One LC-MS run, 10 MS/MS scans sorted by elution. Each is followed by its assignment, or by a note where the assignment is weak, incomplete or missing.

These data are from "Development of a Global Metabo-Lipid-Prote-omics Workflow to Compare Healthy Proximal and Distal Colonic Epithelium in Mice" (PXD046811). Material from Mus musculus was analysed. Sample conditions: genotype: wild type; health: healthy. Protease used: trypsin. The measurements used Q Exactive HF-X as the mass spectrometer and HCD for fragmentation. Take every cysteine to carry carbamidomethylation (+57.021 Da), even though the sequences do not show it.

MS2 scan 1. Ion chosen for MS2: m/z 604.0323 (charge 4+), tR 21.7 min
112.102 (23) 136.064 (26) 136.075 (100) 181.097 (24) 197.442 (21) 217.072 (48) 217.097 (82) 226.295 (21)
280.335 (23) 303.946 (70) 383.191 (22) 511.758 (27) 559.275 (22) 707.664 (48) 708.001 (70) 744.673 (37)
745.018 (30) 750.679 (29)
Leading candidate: unassigned

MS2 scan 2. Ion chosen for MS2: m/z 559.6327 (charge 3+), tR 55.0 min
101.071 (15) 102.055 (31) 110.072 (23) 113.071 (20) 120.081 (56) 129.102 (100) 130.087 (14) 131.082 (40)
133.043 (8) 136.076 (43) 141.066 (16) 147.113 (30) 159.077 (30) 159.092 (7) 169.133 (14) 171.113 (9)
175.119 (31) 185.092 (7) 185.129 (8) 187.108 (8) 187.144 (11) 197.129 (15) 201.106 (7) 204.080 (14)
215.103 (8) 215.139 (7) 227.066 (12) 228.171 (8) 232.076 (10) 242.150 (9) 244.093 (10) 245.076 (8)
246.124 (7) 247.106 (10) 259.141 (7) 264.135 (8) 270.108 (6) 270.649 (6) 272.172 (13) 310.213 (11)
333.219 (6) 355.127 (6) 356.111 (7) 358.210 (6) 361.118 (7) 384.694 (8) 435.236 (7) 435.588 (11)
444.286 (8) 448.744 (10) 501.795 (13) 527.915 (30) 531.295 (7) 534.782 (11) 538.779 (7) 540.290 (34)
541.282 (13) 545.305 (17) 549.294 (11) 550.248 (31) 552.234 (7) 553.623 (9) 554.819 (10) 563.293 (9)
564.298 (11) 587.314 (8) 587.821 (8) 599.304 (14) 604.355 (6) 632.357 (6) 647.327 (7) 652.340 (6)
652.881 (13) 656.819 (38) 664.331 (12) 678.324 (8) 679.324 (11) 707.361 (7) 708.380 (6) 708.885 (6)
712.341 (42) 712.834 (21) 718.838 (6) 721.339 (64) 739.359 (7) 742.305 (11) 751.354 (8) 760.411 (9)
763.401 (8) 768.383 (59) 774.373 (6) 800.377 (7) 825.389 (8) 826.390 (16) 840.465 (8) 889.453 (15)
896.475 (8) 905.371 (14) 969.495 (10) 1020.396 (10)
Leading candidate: QDEPVIVKPMPGRPN
Conf.: 0.99
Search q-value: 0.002
Cleavage: one end was not made by the enzyme
Peak annotations: a1 (101.071), imm(E) (102.055), b2-NH3 (227.066), b2 (244.093), y5(2+) (270.649), b3-H2O (355.127), b3-NH3 (356.111), y7(2+) (384.694), y12(3+) (435.588), y8(2+) (448.744), y5 (540.290), b5-NH3 (552.234), y10(2+) (554.819), y11(2+) (604.355), y12(2+) (652.881), b6-H2O (664.331), y13-NH3(2+) (708.885), y7-NH3 (751.354), b7-H2O (763.401), y7 (768.383), y8 (896.475)

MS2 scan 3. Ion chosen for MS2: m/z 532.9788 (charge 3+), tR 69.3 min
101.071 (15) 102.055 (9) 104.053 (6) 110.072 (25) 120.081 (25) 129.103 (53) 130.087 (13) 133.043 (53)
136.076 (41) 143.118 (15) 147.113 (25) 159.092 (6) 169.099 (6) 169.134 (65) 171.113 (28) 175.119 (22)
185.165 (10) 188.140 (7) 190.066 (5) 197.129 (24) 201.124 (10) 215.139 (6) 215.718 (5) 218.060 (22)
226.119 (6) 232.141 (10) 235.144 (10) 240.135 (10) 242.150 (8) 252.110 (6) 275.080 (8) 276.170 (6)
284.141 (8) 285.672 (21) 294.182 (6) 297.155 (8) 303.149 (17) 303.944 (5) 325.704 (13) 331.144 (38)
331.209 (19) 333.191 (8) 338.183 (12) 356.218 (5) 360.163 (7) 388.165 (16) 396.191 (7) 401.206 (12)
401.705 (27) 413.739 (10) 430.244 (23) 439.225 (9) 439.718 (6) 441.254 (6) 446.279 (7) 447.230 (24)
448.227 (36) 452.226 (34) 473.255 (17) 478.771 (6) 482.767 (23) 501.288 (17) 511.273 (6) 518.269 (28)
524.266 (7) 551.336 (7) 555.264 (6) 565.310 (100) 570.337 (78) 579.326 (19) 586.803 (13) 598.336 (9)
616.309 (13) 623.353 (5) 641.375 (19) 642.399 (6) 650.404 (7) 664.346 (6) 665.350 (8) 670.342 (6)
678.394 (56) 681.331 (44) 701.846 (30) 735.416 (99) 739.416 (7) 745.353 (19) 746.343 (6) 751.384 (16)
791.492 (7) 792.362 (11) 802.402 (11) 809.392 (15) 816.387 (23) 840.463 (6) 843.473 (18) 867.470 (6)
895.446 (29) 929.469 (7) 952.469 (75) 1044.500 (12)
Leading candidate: FKAVPVSNIAPAAVGR
Conf.: 0.90
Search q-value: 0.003
Cleavage: one end was not made by the enzyme
Peak annotations: imm(F) (120.081), y1 (175.119), y2 (232.141), b2 (276.170), y6(2+) (285.672), y3 (331.209), b4 (446.279), y6 (570.337), y7 (641.375), b6 (642.399), b8 (843.473)

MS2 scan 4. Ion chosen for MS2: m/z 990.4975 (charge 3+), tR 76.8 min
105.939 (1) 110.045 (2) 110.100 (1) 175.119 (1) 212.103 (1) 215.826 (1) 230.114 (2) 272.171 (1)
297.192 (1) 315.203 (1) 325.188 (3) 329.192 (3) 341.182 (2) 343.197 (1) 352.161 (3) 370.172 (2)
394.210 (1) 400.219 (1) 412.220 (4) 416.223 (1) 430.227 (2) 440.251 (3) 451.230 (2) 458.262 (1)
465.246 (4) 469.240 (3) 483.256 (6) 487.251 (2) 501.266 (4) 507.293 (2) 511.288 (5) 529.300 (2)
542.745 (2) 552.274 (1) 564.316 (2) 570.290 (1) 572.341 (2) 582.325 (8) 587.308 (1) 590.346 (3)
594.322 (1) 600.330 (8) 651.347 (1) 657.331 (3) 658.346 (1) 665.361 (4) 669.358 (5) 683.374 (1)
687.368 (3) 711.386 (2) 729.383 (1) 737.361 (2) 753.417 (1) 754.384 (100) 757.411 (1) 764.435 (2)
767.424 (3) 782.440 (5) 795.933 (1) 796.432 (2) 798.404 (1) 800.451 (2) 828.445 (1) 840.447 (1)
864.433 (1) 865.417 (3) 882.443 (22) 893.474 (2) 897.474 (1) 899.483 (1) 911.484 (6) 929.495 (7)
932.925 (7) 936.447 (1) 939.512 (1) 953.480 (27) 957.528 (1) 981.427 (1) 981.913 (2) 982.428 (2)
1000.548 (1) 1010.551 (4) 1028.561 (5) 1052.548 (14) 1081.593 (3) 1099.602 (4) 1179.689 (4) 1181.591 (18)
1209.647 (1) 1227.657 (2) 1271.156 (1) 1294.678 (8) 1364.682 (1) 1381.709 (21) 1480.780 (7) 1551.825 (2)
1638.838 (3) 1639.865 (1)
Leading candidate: AASISAVSLEVAQPGPSSGPRALEVEECR at M+2
Conf.: 0.85
Runners-up: something unlisted (prob. 0.15)
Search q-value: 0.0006
Peak annotations: y1 (175.119), b3-H2O (212.103), b3 (230.114), a4 (315.203), b4-H2O (325.188), b4 (343.197), b5-H2O (412.220), b5 (430.227), b6-H2O (483.256), b6 (501.266), a7 (572.341), b7-H2O (582.325), b7 (600.330), b8-H2O (669.358), b8 (687.368), b9-H2O (782.440), b9 (800.451), b10-H2O (911.484), b10 (929.495), b11-H2O (1010.551), b11 (1028.561), b12-H2O (1081.593), b12 (1099.602), b13-H2O (1209.647), b13 (1227.657)

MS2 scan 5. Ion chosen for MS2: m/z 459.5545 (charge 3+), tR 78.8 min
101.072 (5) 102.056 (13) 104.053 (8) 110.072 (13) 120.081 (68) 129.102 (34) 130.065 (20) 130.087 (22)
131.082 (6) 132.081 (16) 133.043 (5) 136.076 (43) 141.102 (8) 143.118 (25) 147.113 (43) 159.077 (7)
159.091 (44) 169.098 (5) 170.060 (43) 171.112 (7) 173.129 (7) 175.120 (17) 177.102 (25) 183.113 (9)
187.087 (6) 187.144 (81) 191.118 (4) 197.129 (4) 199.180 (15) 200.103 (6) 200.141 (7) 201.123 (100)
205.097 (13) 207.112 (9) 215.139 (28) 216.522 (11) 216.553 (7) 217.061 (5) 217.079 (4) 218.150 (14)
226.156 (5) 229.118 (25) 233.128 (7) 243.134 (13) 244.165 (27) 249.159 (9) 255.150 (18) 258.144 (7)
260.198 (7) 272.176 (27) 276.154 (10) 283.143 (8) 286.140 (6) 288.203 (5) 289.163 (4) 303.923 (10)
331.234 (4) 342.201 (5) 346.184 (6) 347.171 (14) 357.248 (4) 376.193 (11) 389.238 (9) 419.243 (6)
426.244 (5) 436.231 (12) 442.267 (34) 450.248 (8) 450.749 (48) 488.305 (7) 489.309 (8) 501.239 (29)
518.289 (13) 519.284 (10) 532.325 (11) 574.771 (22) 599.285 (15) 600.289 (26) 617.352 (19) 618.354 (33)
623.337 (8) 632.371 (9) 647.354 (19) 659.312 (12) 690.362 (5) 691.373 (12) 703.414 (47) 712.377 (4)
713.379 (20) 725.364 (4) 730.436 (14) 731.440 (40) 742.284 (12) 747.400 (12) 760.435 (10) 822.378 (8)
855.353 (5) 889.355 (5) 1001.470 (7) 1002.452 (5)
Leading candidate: DLFS(-h2o)DGHSEFLK
Conf.: 0.20
Runners-up: DLFSD(-h2o)GHSEFLK (prob. 0.15); something unlisted (prob. 0.65)
The site of the modification is ambiguous.
Peak annotations (best match): imm(E) (102.056), imm(H) (110.072), imm(F) (120.081), y1-H2O (129.102), y1-NH3 (130.087), y1 (147.113), a2 (201.123), b2 (229.118), y2 (260.198), y9(2+) (501.239), y4-NH3 (519.284), y10(2+) (574.771), y5 (623.337), y9 (1001.470)

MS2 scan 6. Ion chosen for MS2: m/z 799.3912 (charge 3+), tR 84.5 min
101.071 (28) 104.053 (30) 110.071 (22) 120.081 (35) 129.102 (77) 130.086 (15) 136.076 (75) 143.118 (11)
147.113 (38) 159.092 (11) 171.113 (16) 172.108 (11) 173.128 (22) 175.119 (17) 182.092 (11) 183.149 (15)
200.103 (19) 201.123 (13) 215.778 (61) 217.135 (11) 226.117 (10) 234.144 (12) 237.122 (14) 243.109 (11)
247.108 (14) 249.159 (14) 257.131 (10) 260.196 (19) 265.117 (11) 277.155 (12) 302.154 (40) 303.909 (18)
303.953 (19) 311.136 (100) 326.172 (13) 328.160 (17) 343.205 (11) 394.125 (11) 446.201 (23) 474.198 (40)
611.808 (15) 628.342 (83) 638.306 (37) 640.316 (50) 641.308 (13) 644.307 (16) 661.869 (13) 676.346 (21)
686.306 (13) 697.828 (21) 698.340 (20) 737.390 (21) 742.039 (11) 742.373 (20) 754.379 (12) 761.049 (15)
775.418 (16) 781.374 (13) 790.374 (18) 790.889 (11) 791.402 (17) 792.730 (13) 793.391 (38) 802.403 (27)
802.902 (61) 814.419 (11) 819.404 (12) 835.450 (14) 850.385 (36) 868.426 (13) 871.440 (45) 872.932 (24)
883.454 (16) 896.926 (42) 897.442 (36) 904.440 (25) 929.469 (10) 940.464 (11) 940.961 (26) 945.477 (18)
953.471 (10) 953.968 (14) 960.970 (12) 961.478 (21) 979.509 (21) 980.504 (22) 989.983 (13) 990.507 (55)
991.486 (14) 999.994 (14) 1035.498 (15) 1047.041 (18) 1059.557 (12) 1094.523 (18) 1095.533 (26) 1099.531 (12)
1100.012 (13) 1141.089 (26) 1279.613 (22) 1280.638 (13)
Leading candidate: QAQYLGMPIN(deam)GPFKPDHYRY
Conf.: 0.99
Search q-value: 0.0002
Peak annotations: a1 (101.071), imm(M) (104.053), imm(H) (110.071), imm(F) (120.081), imm(Y) (136.076), a2 (172.108), b2-H2O (182.092), b2 (200.103), int(LGM) (302.154), b3-NH3 (311.136), int(PIN(deam)) (326.172), b3 (328.160), b4-NH3 (474.198), y9(2+) (611.808), y4 (638.306), y10(2+) (640.316), b6-NH3 (644.307), y11(2+) (697.828), y12(2+) (754.379), prec-H2O(3+) (793.391), y13(2+) (802.902), y6 (850.385), y14(2+) (868.426), y15(2+) (896.926), y16(2+) (953.471), y16(2+) 13C (953.968), b10-H2O (1099.531), y10 (1279.613)

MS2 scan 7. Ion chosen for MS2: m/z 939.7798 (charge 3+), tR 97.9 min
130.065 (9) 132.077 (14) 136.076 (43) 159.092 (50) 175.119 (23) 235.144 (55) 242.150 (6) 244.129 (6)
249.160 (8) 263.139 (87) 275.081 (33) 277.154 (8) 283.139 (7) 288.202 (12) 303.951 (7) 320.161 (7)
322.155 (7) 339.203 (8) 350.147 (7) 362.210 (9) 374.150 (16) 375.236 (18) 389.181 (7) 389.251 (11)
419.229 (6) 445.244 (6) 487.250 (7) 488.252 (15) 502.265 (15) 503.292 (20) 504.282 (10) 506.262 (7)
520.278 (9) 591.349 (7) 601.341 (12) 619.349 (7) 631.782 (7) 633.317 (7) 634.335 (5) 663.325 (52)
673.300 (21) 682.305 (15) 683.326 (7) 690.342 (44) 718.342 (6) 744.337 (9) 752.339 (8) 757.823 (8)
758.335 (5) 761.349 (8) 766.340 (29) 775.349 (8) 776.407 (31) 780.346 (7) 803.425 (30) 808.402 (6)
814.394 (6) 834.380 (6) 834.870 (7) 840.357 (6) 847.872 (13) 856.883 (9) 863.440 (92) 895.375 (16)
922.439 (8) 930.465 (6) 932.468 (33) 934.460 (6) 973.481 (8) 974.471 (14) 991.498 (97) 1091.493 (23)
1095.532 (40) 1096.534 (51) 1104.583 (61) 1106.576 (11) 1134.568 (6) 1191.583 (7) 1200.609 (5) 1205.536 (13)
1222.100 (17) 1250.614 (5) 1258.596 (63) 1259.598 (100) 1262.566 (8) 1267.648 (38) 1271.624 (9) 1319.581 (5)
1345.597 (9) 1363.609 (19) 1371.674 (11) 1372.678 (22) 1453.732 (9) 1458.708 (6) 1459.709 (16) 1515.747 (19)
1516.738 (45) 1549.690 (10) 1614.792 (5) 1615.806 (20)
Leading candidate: NCVSYRDPVNGTWYIQSLCQSLR at M+1
Conf.: 0.99
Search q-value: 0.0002
Peak annotations: imm(Y) (136.076), imm(W) (159.092), y1 (175.119), int(IQ) (242.150), int(YI-CO) (249.160), b2 (275.081), int(YI) (277.154), y2 (288.202), int(WY-CO) (322.155), int(WY) (350.147), b3 (374.150), y3 (375.236), y8-H2O(2+) (487.250), y4 (503.292), b11(2+) (631.782), y10(2+) (634.335), y5 (663.325), b12-H2O(2+) (673.300), b12(2+) (682.305), b13-H2O(2+) (766.340), b13(2+) (775.349), y6 (776.407), b6 (780.346), b14-H2O(2+) (847.872), b14(2+) (856.883), y7 (863.440), b7 (895.375), y8-H2O (973.481), y8-NH3 (974.471), y8 (991.498), b9 (1091.493), y9 (1104.583), b10 (1205.536), y20(2+) (1222.100), y10-NH3 (1250.614), b11 (1262.566), y10 (1267.648), y21(2+) (1271.624), b12-H2O (1345.597), b12 (1363.609), y11 (1453.732), b13 (1549.690)

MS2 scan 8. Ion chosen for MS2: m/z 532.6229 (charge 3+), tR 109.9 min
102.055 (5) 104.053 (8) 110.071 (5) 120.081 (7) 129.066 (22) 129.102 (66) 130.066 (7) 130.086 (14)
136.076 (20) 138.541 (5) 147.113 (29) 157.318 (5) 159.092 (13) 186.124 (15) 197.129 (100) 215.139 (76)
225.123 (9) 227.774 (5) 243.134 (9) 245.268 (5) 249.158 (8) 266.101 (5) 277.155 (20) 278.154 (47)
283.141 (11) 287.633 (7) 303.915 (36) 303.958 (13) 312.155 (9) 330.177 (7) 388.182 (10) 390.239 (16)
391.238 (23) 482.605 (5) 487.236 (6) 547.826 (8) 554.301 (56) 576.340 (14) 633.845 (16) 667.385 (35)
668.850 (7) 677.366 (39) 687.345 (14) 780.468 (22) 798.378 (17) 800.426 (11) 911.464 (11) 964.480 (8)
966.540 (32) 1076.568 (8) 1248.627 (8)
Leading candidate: EISN(deam)GKWLLYLMK
Conf.: 0.90
Peak annotations: a1 (102.055), imm(M) (104.053), y1-H2O (129.102), y1-NH3 (130.086), imm(Y) (136.076), y1 (147.113), imm(W) (159.092), int(GK) (186.124), a2 (215.139), b2-H2O (225.123), b2 (243.134), int(LY-CO) (249.158), int(LY) (277.155), y2 (278.154), b3-H2O (312.155), int(SN(deam)GK) (388.182), int(LLY) (390.239), y3 (391.238), y8(2+) (547.826), y4 (554.301), y9(2+) (576.340), y10(2+) (633.845), y5 (667.385), y11-NH3(2+) (668.850), y11(2+) (677.366), y6 (780.468), b7-H2O (798.378), b8-H2O (911.464), y7 (966.540)

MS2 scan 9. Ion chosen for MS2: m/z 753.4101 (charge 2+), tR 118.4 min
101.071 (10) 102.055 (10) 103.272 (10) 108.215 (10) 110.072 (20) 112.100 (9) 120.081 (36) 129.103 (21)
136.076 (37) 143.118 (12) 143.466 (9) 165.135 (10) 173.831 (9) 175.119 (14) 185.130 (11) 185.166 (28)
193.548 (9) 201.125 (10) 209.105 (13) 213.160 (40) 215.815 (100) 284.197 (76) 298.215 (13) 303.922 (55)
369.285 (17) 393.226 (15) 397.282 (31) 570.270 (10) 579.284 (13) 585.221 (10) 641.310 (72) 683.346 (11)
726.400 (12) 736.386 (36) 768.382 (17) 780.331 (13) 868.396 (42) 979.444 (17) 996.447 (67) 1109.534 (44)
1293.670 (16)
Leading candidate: VLALIQAW(diox)ADAFR
Conf.: 0.90
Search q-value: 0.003
Peak annotations: imm(Q) (101.071), imm(F) (120.081), y1 (175.119), int(LA) (185.130), a2 (185.166), b2 (213.160), b3 (284.197), int(LAL) (298.215), a4 (369.285), y3 (393.226), b4 (397.282), y5 (579.284), y6-NH3 (780.331), y7 (868.396), y8-NH3 (979.444), y8 (996.447), y9 (1109.534), y11 (1293.670)

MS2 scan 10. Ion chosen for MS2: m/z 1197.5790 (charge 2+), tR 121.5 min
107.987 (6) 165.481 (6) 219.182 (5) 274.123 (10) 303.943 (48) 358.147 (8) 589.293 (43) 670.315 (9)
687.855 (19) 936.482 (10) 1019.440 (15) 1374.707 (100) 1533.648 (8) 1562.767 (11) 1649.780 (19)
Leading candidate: LCPEMLSGMPPLMSFIPESTR at M+1
Conf.: 0.90
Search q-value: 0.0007
Peak annotations: b2 (274.123), y5 (589.293), y12(2+) (687.855), y8 (936.482), b9 (1019.440), y12 (1374.707), y14 (1562.767), y15 (1649.780)